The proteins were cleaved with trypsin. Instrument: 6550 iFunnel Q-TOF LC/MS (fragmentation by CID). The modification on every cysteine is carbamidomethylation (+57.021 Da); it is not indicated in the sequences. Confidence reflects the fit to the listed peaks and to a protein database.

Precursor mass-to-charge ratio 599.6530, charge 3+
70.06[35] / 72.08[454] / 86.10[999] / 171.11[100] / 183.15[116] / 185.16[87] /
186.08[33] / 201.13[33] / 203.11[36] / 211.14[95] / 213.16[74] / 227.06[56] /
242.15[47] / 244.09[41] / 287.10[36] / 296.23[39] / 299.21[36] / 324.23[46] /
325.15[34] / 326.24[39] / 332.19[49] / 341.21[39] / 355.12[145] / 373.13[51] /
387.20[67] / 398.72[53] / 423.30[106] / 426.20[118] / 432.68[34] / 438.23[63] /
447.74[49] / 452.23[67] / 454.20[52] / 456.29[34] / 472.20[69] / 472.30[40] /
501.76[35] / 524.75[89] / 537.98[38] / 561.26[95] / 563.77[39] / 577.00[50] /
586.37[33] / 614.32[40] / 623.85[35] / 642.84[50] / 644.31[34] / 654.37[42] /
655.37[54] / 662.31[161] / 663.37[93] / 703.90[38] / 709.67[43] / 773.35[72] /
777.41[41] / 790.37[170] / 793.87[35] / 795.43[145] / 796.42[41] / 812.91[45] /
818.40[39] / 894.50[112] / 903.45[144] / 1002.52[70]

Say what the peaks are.
332.19: y3
561.26: y5
662.31: y6
790.37: y7
903.45: y8
452.23: y8²⁺
1002.52: y9
501.76: y9²⁺
663.37: y12²⁺
373.13: b3
472.20: b4
795.43: b7
894.50: b8
644.31: y6-H2O
773.35: y7-NH3
654.37: y12-H2O²⁺
703.90: y13-H2O²⁺
355.12: b3-H2O
454.20: b4-H2O
777.41: b7-H2O
183.15: int PL-CO
185.16: int IV-CO
211.14: int PL
213.16: int IV
242.15: int IQ
287.10: int NDG
324.23: int PLI
423.30: int VPLI
70.06: P immonium
72.08: V immonium
86.10: L/I immonium

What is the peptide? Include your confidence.
1) EDQVPLIVIQTNDGQK (very strong, 99%)

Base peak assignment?
The peak at m/z 86.10 comes from L/I immonium, that is, the immonium ion of leucine or isoleucine.

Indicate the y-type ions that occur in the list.
y3, y5, y6, y7, y8, y9 and y12.

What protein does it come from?
Protein disulfide-isomerase (L484_013361, W9R743, Morus notabilis), residues 320 to 335.